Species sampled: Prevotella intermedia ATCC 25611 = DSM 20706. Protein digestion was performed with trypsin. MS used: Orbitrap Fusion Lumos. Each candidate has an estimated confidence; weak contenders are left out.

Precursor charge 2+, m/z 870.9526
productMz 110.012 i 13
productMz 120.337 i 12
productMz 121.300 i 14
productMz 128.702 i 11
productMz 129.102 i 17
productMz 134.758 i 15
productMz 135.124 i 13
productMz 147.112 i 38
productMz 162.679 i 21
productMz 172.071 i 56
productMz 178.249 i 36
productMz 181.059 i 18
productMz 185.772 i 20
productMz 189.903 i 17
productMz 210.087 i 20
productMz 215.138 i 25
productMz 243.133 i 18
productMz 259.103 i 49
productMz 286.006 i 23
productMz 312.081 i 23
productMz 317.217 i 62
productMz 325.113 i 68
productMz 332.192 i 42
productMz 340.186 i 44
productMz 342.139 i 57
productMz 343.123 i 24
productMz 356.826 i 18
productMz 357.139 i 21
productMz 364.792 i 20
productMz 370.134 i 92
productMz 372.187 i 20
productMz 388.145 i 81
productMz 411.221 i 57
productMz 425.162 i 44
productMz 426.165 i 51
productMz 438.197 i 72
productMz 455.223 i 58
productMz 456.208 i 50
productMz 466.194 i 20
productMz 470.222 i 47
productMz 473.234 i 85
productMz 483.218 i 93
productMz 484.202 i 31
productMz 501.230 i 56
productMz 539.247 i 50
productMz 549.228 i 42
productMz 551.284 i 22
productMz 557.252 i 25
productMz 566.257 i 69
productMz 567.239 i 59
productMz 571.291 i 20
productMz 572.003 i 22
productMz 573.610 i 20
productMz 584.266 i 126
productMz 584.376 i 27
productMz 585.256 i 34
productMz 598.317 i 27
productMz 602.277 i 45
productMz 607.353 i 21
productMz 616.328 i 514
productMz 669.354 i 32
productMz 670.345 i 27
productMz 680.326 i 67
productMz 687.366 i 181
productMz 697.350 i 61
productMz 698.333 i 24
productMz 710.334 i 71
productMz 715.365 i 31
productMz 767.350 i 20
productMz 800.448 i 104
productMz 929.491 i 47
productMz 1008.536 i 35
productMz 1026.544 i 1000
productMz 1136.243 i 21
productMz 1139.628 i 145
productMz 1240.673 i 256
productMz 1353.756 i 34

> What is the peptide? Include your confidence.
ESGNITLPELAPSN(deam)GIK, fairly high, 95%

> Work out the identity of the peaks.
147.11: y1 +K
317.22: y3 +GI
616.33: y6 +PSN(deam)
687.37: y7 +A
800.45: y8 +L
929.49: y9 +E
1026.54: y10 +P
1139.63: y11 +L
1240.67: y12 +T
1353.76: y13 +I
388.15: b4
501.23: b5 +I
602.28: b6 +T
715.37: b7 +L
129.10: y1-H2O
598.32: y6-H2O
669.35: y7-H2O
670.35: y7-NH3
1008.54: y10-H2O
370.13: b4-H2O
483.22: b5-H2O
484.20: b5-NH3
584.27: b6-H2O
697.35: b7-H2O
698.33: b7-NH3
473.23: a5
172.07: internal GN
215.14: internal IT
243.13: internal EL
259.10: internal SGN
340.19: internal LPE
357.14: internal PSN(deam)G
372.19: internal SGNI
411.22: internal PELA
470.22: internal PSN(deam)GI

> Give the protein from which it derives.
Glutamate synthase (NADPH), homotetrameric (gltA, A0A2M8M717), residues 451 to 467; number of other genes with the same peptide: 3.

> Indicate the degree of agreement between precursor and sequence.
Theoretical m/z = 870.9543, thus error = -2.0 ppm.

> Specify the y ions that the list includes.
y1, y3, y6, y7, y8, y9, y10, y11, y12 and y13.

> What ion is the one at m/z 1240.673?
Identity of m/z 1240.673: y12 - the last 12 residues (TLPELAPSNGIK), charge 1+.